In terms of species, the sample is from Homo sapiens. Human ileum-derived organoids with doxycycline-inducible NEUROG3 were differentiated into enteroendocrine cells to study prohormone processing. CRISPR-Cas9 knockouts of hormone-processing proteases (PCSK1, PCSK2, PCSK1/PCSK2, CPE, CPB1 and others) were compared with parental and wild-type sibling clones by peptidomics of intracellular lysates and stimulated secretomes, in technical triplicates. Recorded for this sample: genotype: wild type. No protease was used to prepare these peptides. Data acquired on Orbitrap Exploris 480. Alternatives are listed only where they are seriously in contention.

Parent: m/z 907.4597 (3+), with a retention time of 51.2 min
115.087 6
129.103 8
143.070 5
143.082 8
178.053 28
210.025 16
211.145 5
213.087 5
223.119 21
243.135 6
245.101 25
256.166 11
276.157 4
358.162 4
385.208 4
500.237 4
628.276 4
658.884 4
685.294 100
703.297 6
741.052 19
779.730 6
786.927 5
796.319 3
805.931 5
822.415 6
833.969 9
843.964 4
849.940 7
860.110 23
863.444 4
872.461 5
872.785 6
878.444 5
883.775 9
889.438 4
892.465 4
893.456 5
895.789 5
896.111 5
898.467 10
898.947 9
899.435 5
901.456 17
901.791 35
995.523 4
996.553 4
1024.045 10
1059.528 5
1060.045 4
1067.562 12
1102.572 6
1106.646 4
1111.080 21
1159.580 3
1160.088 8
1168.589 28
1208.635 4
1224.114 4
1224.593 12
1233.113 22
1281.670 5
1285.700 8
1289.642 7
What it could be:
- AALEDSSGSSELQEIMRRRQEKIS [0.90]
Modified residues: none | Molecular formula: C110H190N36O42S | Precursor mass error: +0.5 ppm | Intensity explained: 35% | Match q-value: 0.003 | From protein: Epidermal growth factor receptor kinase substrate 8 (EPS8, Q12929) | Organism: Homo sapiens
Fragment annotation:
115.087 6 a2
129.103 8 unknown
143.070 5 unknown
143.082 8 b2
178.053 28 unknown
210.025 16 unknown
211.145 5 unknown
213.087 5 unknown
223.119 21 unknown
243.135 6 unknown
245.101 25 unknown
256.166 11 b3
276.157 4 unknown
358.162 4 internal-LED
385.208 4 b4
500.237 4 b5
628.276 4 unknown
658.884 4 y10++
685.294 100 unknown
703.297 6 unknown
741.052 19 unknown
779.730 6 unknown
786.927 5 unknown
796.319 3 unknown
805.931 5 unknown
822.415 6 unknown
833.969 9 unknown
843.964 4 y13++
849.940 7 unknown
860.110 23 unknown
863.444 4 unknown
872.461 5 unknown
872.785 6 unknown
878.444 5 unknown
883.775 9 unknown
889.438 4 unknown
892.465 4 unknown
893.456 5 unknown
895.789 5 unknown
896.111 5 unknown
898.467 10 unknown
898.947 9 unknown
899.435 5 unknown
901.456 17 parent-H2O+++
901.791 35 parent-NH3+++
995.523 4 y16++
996.553 4 unknown
1024.045 10 y17++
1059.528 5 unknown
1060.045 4 unknown
1067.562 12 y18++
1102.572 6 y19-NH3++
1106.646 4 unknown
1111.080 21 y19++
1159.580 3 y20-H2O++
1160.088 8 y20-NH3++
1168.589 28 y20++
1208.635 4 unknown
1224.114 4 y21-H2O++
1224.593 12 y21-NH3++
1233.113 22 y21++
1281.670 5 unknown
1285.700 8 unknown
1289.642 7 y22++